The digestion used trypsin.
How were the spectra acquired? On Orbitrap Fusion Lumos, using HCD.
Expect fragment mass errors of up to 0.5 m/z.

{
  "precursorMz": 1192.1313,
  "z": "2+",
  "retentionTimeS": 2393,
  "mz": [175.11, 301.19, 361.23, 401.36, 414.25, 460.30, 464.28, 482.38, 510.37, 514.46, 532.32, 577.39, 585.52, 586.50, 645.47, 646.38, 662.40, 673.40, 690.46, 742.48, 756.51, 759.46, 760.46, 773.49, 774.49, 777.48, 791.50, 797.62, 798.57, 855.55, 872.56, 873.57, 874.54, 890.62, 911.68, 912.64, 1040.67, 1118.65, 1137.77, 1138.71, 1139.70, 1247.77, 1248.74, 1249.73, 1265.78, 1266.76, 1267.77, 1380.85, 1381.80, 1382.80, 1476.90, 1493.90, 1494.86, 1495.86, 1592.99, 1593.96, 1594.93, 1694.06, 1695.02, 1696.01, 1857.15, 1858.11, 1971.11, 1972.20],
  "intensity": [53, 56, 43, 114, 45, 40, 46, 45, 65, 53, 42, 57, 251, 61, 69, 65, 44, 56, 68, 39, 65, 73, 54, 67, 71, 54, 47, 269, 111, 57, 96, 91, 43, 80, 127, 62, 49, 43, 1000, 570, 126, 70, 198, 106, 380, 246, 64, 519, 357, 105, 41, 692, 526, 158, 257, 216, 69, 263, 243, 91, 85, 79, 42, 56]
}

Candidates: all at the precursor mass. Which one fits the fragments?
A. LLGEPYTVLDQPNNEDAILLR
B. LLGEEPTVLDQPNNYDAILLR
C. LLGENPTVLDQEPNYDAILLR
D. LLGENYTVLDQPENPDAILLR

D, namely LLGENYTVLDQPENPDAILLR.

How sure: 99%
Annotated peaks: 175.11 y1, 401.36 y3, 510.37 b5-NH3, 514.46 y4, 585.52 y5, 586.50 y5 M+1, 662.40 a6, 673.40 b6-NH3, 690.46 b6, 773.49 b7-H2O, 774.49 b7-NH3, 791.50 b7, 797.62 y7, 798.57 y7 M+1, 872.56 b8-H2O, 890.62 b8, 911.68 y8, 912.64 y8 M+1, 1040.67 y9, 1118.65 b10, 1137.77 y10, 1138.71 y10 M+1, 1247.77 y11-H2O, 1248.74 y11-NH3, 1249.73 y11-NH3 M+1, 1265.78 y11, 1266.76 y11 M+1, 1380.85 y12, 1381.80 y12 M+1, 1476.90 y13-NH3, 1493.90 y13, 1494.86 y13 M+1, 1592.99 y14, 1593.96 y14 M+1, 1694.06 y15, 1695.02 y15 M+1, 1857.15 y16, 1858.11 y16 M+1, 1971.11 y17, 1972.20 y17 M+1